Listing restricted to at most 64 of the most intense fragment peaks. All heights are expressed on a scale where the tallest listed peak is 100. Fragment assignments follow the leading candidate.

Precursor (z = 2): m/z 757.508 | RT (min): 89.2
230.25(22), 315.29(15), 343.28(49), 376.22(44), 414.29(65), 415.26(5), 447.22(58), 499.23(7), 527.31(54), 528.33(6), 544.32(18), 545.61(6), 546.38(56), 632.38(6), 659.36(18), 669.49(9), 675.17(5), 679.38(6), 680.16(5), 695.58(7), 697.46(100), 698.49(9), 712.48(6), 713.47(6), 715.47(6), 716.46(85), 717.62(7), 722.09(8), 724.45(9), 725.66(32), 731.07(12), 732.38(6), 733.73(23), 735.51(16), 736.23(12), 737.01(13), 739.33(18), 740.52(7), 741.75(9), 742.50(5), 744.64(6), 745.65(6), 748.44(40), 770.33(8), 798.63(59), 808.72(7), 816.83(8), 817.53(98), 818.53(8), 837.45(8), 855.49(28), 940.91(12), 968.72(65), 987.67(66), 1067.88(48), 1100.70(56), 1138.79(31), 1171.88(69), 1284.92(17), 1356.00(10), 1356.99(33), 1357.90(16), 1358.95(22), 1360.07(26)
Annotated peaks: y1 = 376.22, y2 = 447.22, y3 = 546.38, y4 = 659.36, y5 = 716.46, y6 = 817.53, y7 = 987.67, y8 = 1100.70, y9 = 1171.88, b1 = 343.28, b2 = 414.29, b3 = 527.31, b4 = 697.46, b5 = 798.63, b6 = 855.49, b7 = 968.72, b9 = 1138.79, b4-18 = 679.38, b6-18 = 837.45, a1 = 315.29, a3 = 499.23, a4 = 669.49, precursor-18(2+) = 748.44, b2 isotope = 415.26, b4 isotope = 698.49, y5 isotope = 717.62, y6 isotope = 818.53
Suggested sequence: [+229.1629]-LALK[+42.0106]TGIVAK[+229.1629]
Match confidence: 99%
Modifications: a TMT 6/10/11-plex tag on the N-terminus, acetylation on K4 and a TMT 6/10/11-plex tag on K10
Theoretical neutral mass: 1513.0009 Da
Backbone bonds with an ion: 9 of 9
Order taken from the database: none

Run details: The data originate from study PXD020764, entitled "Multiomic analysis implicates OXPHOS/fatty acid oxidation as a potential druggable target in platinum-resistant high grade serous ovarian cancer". Organism(s): Homo sapiens. Experimental condition: material: cells; health: high grade serous ovarian cancer; extract: acetyl-lysine peptide enrichment (acetylome); multiplexed conditions: cell line pairs (platinum-sensitive and resistant), carboplatin 8 h, 24 h or vehicle, plus bridge channel. Digested with trypsin. Spectra from Orbitrap Fusion, fragmentation method CID. MS2 resolution: low (0.5 m/z tolerance).